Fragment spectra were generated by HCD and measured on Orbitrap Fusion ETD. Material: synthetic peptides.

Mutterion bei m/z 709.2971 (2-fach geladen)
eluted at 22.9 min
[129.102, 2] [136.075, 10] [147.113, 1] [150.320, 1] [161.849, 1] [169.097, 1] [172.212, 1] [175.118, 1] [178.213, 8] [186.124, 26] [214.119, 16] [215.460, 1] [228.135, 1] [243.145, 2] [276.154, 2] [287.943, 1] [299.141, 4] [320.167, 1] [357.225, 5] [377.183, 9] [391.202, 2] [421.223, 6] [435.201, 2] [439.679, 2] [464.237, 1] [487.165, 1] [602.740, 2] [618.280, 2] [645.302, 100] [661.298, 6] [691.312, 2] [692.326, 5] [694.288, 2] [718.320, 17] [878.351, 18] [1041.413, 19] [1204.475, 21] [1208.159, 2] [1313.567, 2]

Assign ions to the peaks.
147.113 (y1 +K), 435.201 (y3 +C(+57.02)Q), 661.298 (y5 +PE), 718.320 (y6 +G), 878.351 (y7 +C(+57.02)), 439.679 (y7^2+), 1041.413 (y8 +Y), 1204.475 (y9 +Y), 602.740 (y9^2+), 214.119 (b2 +NV), 377.183 (b3 +Y), 129.102 (y1-18), 186.124 (a2), 487.165 (internal-YYC(+57.02)), 136.075 (immonium Y)

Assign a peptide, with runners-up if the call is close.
{"NVYYC(+57.02)GPEC(+57.02)QK": "99%"}

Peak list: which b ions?
b2 and b3.

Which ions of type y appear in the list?
y1, y3, y5, y6, y7, y8 and y9.